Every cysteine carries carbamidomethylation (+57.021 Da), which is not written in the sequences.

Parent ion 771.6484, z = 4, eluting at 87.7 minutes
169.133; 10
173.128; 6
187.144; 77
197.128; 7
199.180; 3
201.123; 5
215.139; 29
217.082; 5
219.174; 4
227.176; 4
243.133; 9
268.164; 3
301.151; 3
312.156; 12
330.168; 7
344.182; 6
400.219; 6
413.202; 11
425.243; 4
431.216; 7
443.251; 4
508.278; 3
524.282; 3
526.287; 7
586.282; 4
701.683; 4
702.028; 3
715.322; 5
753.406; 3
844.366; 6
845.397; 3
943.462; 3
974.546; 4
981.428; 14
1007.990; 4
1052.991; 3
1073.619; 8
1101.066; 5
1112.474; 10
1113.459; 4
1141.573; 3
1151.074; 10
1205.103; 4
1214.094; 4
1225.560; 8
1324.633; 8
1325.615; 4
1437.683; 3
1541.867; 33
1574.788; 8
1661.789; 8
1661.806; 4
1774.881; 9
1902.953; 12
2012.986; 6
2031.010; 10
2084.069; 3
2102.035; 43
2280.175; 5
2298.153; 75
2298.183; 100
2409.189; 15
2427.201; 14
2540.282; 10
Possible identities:
#1 TIESILEPVAQQISHLVIMHEEGEVD[Dehydrated]GK | 85%
#2 something unlisted | 15%
Chemical formula: C135H219N35O45S
Mass error: -0.0 ppm
Explained intensity: 70%
Cleavages seen: 23 of 27
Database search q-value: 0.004
Species: Homo sapiens
Observed mass: 3082.564 Da
Order not fixed by the main ion series: T1-I2, G23-E24, D26-K28
Marked peaks: 173.128 [internal-SI-CO], 187.144 [a(2)+], 197.128 [b(2)-H2O+], 199.180 [internal-IL-CO], 201.123 [internal-SI], 215.139 [b(2)+], 217.082 [internal-ES], 227.176 [internal-IL], 243.133 [internal-IE], 268.164 [internal-PVA], 301.151 [y(3)+], 312.156 [internal-IES-H2O], 330.168 [internal-IES], 344.182 [b(3)+], 400.219 [y(4)+], 413.202 [b(4)-H2O+], 431.216 [b(4)+], 443.251 [internal-IESI], 524.282 [internal-PVAQQ], 526.287 [b(5)-H2O+], 586.282 [y(6)+], 715.322 [y(7)+], 844.366 [y(8)+], 943.462 [y(17)-NH3++], 981.428 [y(9)+], 1101.066 [y(20)++], 1112.474 [y(10)+], 1205.103 [y(22)-H2O++], 1214.094 [y(22)++], 1225.560 [y(11)+], 1324.633 [y(12)+], 1437.683 [y(13)+], 1574.788 [y(14)+], 1661.789 [y(15)+], 1774.881 [y(16)+], 1902.953 [y(17)+], 2012.986 [y(18)-H2O+], 2031.010 [y(18)+], 2102.035 [y(19)+], 2280.175 [y(21)-H2O+], 2298.153 [y(21)+], 2409.189 [y(22)-H2O+], 2427.201 [y(22)+], 2540.282 [y(23)+]

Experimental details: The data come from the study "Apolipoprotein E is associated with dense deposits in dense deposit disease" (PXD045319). Sample from Homo sapiens. Cleaved with trypsin.